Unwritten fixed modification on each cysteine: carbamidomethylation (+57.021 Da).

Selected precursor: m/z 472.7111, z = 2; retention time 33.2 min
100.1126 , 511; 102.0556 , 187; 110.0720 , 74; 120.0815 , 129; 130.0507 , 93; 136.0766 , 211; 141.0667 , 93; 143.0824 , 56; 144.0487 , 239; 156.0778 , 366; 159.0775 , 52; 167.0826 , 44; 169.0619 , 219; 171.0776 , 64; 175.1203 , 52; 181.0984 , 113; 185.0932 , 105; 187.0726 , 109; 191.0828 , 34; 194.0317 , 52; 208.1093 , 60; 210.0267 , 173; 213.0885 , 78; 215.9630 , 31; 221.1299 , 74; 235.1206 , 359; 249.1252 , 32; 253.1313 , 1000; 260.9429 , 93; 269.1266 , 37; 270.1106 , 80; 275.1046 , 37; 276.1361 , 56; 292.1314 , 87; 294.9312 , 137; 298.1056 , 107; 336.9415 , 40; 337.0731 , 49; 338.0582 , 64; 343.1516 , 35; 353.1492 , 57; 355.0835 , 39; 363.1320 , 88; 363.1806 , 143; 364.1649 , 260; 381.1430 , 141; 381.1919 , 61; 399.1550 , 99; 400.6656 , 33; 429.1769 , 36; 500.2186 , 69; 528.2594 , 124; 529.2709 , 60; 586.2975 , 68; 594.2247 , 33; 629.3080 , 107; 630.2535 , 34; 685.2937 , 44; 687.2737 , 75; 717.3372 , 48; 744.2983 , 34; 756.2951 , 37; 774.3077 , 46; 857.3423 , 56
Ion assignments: 102.0556 a1+; 110.0720 imm(H); 120.0815 imm(F); 156.0778 y1+; 159.0775 a2+; 169.0619 b2-H2O+; 187.0726 b2+; 221.1299 internal-TF-CO; 235.1206 y2-H2O+; 249.1252 internal-TF; 253.1313 y2+; 276.1361 internal-FQ; 298.1056 b3-H2O+; 363.1806 y3-H2O+; 364.1649 y3-NH3+; 381.1919 y3+; 399.1550 b4-H2O+; 528.2594 y4+; 629.3080 y5+
Peptide matches: {"EGETFQPH": "confident"}
Modified residues: none
Elemental formula: C41H57N11O15
Monoisotopic mass: 943.4036 Da
Error: +4.3 ppm
Bond coverage: 6 of 7
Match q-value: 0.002
Organism: Homo sapiens
Order not fixed by the main ion series: E1-G2

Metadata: The sample was sourced from Homo sapiens. Proteins were cut into peptides with trypsin. The mass spectrometer used was Orbitrap Fusion Lumos, with HCD as the fragmentation method.